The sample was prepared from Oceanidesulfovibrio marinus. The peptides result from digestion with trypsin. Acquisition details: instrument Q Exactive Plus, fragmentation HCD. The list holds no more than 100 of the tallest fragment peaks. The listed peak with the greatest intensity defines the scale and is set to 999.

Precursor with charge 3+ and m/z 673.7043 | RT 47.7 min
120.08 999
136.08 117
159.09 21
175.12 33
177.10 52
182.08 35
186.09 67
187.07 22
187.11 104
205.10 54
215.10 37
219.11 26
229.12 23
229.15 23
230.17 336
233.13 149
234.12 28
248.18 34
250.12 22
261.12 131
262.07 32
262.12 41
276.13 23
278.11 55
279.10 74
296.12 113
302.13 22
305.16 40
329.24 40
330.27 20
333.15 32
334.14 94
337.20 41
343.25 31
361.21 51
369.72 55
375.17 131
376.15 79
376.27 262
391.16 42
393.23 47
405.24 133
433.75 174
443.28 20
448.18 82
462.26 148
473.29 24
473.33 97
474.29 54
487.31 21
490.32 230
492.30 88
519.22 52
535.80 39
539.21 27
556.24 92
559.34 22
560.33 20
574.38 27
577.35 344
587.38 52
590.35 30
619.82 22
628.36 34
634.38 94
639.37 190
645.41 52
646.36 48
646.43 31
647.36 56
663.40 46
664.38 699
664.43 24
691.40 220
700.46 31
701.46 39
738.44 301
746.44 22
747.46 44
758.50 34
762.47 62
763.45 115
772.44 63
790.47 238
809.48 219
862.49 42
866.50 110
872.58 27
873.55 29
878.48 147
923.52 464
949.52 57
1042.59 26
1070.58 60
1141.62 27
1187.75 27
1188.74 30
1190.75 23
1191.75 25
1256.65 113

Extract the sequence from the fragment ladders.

The uncharged mass of the precursor at m/z 673.7043 (3+) is 2018.091 Da.

y-ion ladder, read starting at the C-terminus, from H2O plus a proton (19.018):
y1 376.27: +357.25 = K(+229.16)
y2 490.32: +114.05 = N
y3 577.35: +87.03 = S
y4 664.38: +87.03 = S
y5 763.45: +99.07 = V
y6 878.48: +115.03 = D
y7 949.52: +71.04 = A
From: last y ion; to: whole peptide (MH+); difference: 1069.58 = a gap that this step does not resolve

b ladder, read from the N-terminal end, beginning with a proton (1.007):
b1 393.23: +392.22 = Y with the terminal +229.16
b2 492.30: +99.07 = V
b3 639.37: +147.07 = F
b4 738.44: +99.07 = V
b5 809.48: +71.04 = A
b6 866.50: +57.02 = G
b7 923.52: +57.02 = G
b8 1070.58: +147.06 = F
b9 1141.62: +71.04 = A
b10 1256.65: +115.03 = D

Matched peptide: [TMT6plex]-YVFVAGGFADVSSNK[TMT6plex]. Calculated mass: 2018.088 Da.

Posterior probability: 0.99
Peak annotations: 120.08: imm(F); 136.08: imm(Y); 177.10: GF-CO internal; 186.09: AGG internal; 187.07: AD internal; 187.11: VS internal; 205.10: GF internal; 215.10: DV internal; 219.11: FA internal; 230.17: intact tag; 262.12: GGF internal; 276.13: GFA internal; 302.13: DVS internal; 333.15: AGGF internal; 334.14: FAD internal; 376.27: y1; 391.16: GFAD internal; 393.23: b1; 473.29: y2-NH3; 474.29: b2-H2O; 490.32: y2; 492.30: b2; 559.34: y3-H2O; 560.33: y3-NH3; 577.35: y3; 639.37: b3; 646.36: y4-H2O; 647.36: y4-NH3; 664.38: y4; 738.44: b4; 763.45: y5; 809.48: b5; 866.50: b6; 878.48: y6; 923.52: b7; 949.52: y7; 1042.59: a8; 1070.58: b8; 1141.62: b9; 1256.65: b10
Further peaks fit a co-eluting peptide: [TMT6plex]-MLLIATPK[TMT6plex]/2 at m/z 672.94, with 473.33: y2; 574.38: y3; 587.38: b3; 645.41: y4; 700.46: b4; 758.50: y5